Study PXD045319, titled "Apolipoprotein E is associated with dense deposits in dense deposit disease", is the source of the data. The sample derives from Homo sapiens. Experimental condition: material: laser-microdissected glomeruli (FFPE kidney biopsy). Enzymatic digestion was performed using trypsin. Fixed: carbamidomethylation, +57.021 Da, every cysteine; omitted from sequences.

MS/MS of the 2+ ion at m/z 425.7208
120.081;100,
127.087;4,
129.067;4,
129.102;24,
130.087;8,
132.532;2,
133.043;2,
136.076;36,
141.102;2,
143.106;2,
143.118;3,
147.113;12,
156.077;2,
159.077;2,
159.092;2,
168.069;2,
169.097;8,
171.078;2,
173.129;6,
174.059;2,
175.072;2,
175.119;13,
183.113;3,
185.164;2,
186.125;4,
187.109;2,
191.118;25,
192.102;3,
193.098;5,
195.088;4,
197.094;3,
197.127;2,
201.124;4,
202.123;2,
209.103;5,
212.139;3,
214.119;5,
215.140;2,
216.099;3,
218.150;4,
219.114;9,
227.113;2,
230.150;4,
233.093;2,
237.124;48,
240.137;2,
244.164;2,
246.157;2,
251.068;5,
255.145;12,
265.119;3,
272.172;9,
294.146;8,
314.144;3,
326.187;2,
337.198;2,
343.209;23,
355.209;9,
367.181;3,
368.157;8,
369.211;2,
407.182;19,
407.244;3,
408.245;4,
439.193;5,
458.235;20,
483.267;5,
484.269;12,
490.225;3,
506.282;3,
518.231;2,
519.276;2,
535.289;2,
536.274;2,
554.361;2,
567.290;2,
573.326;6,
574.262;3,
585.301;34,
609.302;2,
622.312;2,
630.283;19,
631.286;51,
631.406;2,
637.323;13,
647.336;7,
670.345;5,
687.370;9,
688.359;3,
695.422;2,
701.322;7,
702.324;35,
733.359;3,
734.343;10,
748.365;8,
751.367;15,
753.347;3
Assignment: VNTELM(ox)K (confidence 0.90)
Mods: oxidation on M6; Chemical formula: C35H63N9O13S; Error: +0.5 ppm; Explained intensity: 16%; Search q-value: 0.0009; From protein: Tripeptidyl-peptidase 1 (TPP1, O14773); Precursor neutral mass: 849.427 Da; Order not fixed by the main ion series: E4-L5
Marked peaks: {"129.102": "y1-H2O+", "130.087": "y1-NH3+", "147.113": "y1+", "186.125": "a2+", "197.094": "b2-NH3+", "214.119": "b2+", "230.150": "y2-CH4SO+", "294.146": "y2+", "367.181": "y6-H2O++", "536.274": "y4+", "573.326": "y5-CH4SO+", "637.323": "y5+", "687.370": "y6-CH4SO+", "733.359": "y6-H2O+", "734.343": "y6-NH3+", "751.367": "y6+"}